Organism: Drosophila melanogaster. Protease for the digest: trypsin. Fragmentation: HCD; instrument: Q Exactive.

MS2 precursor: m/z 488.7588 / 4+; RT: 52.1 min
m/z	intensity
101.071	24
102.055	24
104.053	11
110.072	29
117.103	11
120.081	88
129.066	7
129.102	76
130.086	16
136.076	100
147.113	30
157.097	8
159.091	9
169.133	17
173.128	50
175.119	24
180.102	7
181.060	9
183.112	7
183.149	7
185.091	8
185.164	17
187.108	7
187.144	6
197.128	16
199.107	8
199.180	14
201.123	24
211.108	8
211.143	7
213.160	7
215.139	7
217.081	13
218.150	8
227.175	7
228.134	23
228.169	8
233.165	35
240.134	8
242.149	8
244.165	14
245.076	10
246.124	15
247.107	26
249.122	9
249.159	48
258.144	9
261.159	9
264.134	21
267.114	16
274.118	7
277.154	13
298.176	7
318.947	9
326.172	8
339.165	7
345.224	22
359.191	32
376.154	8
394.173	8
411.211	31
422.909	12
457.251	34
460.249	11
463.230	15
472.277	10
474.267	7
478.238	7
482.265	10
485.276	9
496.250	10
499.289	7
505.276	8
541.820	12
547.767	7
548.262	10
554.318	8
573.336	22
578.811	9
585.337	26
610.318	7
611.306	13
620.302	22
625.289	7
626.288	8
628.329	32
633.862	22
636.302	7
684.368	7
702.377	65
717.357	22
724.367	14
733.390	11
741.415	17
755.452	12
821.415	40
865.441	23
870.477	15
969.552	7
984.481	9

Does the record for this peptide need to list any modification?
No, none to report.

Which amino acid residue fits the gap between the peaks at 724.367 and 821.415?
Taking the difference yields 97.048, in agreement with proline (P), residue mass 97.053.

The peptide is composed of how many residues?
16 residues long.

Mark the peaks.
147.11 [y1] | 359.19 [y3] | 180.10 [y3++] | 496.25 [y4] | 625.29 [y5] | 724.37 [y6] | 821.42 [y7] | 411.21 [y7++] | 984.48 [y8] | 258.14 [b2] | 499.29 [b4] | 628.33 [b5] | 741.42 [b6] | 129.10 [y1-H2O] | 130.09 [y1-NH3] | 478.24 [y4-H2O] | 547.77 [y9-H2O++] | 548.26 [y9-NH3++] | 240.13 [b2-H2O] | 482.27 [b4-NH3] | 610.32 [b5-H2O] | 611.31 [b5-NH3] | 326.17 [int(PVE)] | 463.23 [int(PVEH)] | 101.07 [immonium Q] | 102.06 [immonium E] | 110.07 [immonium H] | 136.08 [immonium Y]

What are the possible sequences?
KELQELVQYPVEHPDK (99%)

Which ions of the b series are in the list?
b2, b4, b5 and b6.

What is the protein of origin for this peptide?
Transitional endoplasmic reticulum ATPase TER94 (TER94, Q7KN62), residues 484 to 499 (shared; other genes: 1).

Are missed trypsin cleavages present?
Missed cleavages: 1; C-terminal to K1.

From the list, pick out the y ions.
y1, y3, y4, y5, y6, y7 and y8.